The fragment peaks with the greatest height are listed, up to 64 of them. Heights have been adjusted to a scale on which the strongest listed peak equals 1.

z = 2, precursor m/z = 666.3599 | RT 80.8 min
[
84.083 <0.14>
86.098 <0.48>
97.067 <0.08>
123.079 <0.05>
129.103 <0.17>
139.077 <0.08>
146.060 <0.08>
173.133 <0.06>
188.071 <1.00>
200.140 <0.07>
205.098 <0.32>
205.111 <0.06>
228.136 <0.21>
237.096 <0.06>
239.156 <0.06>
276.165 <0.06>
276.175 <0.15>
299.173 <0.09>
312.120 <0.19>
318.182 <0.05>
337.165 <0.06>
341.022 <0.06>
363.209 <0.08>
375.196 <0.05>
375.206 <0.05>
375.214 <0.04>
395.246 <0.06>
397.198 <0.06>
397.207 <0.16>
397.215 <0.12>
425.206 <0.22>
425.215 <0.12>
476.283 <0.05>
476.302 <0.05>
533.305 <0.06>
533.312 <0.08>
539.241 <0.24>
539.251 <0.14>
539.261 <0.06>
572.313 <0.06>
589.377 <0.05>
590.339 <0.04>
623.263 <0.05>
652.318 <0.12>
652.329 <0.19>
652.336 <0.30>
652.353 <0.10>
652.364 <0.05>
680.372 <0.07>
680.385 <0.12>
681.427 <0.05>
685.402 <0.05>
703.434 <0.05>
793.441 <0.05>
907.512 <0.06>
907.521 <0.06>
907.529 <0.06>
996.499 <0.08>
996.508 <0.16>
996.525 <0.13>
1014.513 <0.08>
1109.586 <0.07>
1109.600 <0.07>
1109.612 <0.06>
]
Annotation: 205.10 y1 +W; 318.18 y2 +I; 533.31 y4 +KS; 680.37 y5 +F; 907.51 y7 +NL; 312.12 b3 +(-17.03)-QEA; 425.21 b4 +L; 539.25 b5 +N; 652.33 b6 +L; 1014.51 b9 +FKS; 996.51 b9-H2O; 1109.60 b10-H2O; 397.21 a4; 299.17 int(ALN); 375.21 int(NLF); 86.10 L/I immonium
Peptide matches:
1. (-17.03)-QEALNLFKSIW (prob. 99%)
Formula: C64H94N14O17 | Precursor error: +9.8 ppm | Matched intensity: 32% | Protein match: Guanine nucleotide-binding protein G(s) subunit alpha isoforms short (GNAS, P63092)

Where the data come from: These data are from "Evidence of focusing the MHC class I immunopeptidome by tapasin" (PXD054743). The biological source of the sample is Homo sapiens. The sample: strain: LCL 721.220; material: B-lymphoblast cell line; genotype: HLA-B*44:02 with tapasin; extract: MHC class I immunoaffinity purified peptides, acid eluted; fraction: 7. Protease digestion: not performed. Source instrument: TripleTOF 5600.